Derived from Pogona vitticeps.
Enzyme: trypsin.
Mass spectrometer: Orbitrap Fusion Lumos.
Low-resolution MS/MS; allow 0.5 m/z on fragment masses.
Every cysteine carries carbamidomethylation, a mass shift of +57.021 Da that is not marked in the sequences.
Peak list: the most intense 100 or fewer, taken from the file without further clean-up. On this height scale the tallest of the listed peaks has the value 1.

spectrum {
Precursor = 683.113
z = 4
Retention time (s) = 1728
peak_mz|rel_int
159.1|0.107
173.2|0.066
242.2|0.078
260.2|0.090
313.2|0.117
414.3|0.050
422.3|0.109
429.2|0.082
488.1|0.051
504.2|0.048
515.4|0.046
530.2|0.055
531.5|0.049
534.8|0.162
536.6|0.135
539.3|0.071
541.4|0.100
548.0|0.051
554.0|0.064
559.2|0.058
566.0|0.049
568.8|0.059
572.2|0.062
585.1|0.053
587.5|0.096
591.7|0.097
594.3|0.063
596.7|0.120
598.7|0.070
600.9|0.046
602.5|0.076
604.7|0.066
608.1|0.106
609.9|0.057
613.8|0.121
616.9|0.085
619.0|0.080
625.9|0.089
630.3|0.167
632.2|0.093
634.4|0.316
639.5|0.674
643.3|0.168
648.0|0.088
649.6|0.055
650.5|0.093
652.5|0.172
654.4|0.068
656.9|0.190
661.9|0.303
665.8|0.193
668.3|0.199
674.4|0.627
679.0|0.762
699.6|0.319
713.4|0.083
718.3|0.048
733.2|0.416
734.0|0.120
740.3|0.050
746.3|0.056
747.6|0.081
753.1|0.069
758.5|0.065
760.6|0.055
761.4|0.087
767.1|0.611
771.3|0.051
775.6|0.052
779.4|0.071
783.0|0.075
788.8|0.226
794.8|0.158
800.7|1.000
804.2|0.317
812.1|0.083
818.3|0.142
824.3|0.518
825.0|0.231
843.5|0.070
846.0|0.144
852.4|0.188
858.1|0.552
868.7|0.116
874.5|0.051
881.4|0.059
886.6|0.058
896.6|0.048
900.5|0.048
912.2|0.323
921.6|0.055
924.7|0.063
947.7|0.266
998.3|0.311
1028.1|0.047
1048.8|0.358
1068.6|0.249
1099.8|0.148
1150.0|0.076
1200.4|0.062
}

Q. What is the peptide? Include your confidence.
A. SATATTTTTASEPNKAKPEAKPAEAKK (very high)

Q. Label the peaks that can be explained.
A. 159.1 = b2; 242.2 = b3-H2O; 260.2 = b3; 313.2 = b4-H2O; 534.8 = y10 2+; 536.6 = y15 3+; 632.2 = y18 3+; 634.4 = b7 or y12 2+; 643.3 = y6; 665.8 = y19 3+; 699.6 = y20 3+; 733.2 = y21 3+; 767.1 = b16 2+ or y22 3+; 771.3 = y7; 800.7 = y23 3+; 804.2 = y15 2+; 818.3 = b9-H2O or y24-H2O 3+; 824.3 = y24 3+; 858.1 = y25 3+; 868.7 = y16 2+; 912.2 = y17 2+; 947.7 = y18 2+; 998.3 = y19 2+; 1048.8 = y20 2+; 1068.6 = y10; 1200.4 = y23 2+

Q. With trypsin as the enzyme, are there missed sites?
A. The number of missed sites is 2: after K15 and K26.